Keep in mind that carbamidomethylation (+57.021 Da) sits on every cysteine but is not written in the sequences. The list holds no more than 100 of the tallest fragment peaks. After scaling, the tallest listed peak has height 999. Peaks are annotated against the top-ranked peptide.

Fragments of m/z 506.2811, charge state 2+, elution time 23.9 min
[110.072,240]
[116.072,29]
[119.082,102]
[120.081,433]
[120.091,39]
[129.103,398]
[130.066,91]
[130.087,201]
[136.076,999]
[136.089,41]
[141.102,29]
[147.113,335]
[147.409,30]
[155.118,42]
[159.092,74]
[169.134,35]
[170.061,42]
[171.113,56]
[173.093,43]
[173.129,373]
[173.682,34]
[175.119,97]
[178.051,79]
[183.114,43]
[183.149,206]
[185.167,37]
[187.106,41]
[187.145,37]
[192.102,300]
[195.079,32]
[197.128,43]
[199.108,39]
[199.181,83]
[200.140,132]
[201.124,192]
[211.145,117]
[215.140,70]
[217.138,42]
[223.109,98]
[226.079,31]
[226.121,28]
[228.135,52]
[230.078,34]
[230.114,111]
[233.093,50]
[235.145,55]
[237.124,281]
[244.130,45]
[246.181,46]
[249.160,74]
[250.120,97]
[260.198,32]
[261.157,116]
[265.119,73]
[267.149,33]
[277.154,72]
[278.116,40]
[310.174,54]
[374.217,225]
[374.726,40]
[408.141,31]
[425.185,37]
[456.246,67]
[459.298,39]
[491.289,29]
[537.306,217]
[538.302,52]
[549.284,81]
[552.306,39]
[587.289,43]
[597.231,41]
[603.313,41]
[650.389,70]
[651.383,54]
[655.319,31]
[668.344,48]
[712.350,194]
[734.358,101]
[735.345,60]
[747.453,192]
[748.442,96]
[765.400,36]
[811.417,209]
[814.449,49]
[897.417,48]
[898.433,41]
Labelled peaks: [(129.10, "y1-H2O"), (130.09, "y1-NH3"), (136.08, "Y immonium"), (147.11, "y1"), (237.12, "a2"), (244.13, "y2-NH3"), (261.16, "y2"), (265.12, "b2"), (537.31, "y4"), (650.39, "y5"), (747.45, "y6")]
Proposed peptides:
1. YTPIYINK	0.98
PTMs: none
Explained intensity: 33%
Bond coverage: 5 of 7
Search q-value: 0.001
Precursor neutral mass: 1010.548 Da

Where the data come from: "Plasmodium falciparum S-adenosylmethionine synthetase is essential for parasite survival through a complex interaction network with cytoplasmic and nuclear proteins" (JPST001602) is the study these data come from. Digestion protease: trypsin. The technique used to fragment the peptides was HCD.